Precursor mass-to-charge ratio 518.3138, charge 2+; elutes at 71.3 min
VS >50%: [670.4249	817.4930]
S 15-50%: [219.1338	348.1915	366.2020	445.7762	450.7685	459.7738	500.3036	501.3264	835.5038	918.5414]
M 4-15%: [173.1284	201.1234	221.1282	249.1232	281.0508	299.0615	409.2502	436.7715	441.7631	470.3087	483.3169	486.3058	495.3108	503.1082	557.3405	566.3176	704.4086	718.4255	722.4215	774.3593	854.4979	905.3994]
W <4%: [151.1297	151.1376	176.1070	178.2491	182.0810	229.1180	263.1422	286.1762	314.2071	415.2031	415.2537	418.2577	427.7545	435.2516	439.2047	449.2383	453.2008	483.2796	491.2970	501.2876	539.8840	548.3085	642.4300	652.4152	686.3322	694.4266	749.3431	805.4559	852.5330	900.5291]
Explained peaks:
173.1284 a2
201.1234 b2
219.1338 y2
221.1282 int. FT-28
249.1232 int. FT
314.2071 b3
348.1915 y3-18
366.2020 y3
409.2502 b7^2+
418.2577 y7^2+
449.2383 int. SIFT
450.7685 b8-18^2+
459.7738 b8^2+
470.3087 b4
548.3085 y5-18
557.3405 b5
566.3176 y5
642.4300 a6
652.4152 b6-18
670.4249 b6
704.4086 y6-18
722.4215 y6
817.4930 b7
835.5038 y7
900.5291 b8-18
918.5414 b8
Peptide matches: {"SLLRSIFTV": "confident, 99%"}
Mods: none
Intensity explained: 73%
Backbone bonds with an ion: 7 of 8
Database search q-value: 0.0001
Species: Homo sapiens
Observed mass: 1034.613 Da
Order not fixed by the main ion series: S1-L2

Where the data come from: Source organism: Homo sapiens. The sample: material: CD34-enriched hematopoietic progenitor cells from mobilized blood; clinical group: benign (no hematological malignancy); extract: HLA class I peptides (W6/32 immunoaffinity); method: nano-LC-MS/MS, Orbitrap Fusion Lumos, CID, positive. Protease digestion: not performed. Fragmentation type: CID.